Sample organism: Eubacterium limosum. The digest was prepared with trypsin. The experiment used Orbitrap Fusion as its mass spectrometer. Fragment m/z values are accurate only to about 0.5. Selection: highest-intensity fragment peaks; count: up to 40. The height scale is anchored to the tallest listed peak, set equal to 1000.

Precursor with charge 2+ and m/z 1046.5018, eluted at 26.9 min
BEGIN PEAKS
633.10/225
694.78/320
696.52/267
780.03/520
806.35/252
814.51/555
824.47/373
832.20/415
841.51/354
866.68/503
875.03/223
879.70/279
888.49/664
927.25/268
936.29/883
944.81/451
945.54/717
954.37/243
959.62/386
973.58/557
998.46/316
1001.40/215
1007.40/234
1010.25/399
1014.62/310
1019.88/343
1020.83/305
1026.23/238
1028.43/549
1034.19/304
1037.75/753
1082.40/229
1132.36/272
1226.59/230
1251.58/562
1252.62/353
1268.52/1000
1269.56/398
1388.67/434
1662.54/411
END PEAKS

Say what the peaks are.
y6 696.52, y7 +Q 824.47, y9 +AD 1010.25, y11 +LQ 1251.58, y12 +H 1388.67, y12++ 694.78, y14++ +GL 780.03, y17++ +DED 959.62, b8 841.51, b9 +L 954.37, b10 +Q 1082.40, b12 +AD 1268.52, b15 +QHE 1662.54, b16++ +L 888.49, b18++ +LG 973.58, y7-H2O 806.35, p-H2O++ 1037.75, y11 iso1 1252.62, b12 iso1 1269.56

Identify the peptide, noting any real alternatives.
- SSDEDGLHLQADQHELLGK - 99%

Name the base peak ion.
That peak, m/z 1268.52, is b12: the first 12 residues (SSDEDGLHLQAD), charge 1+.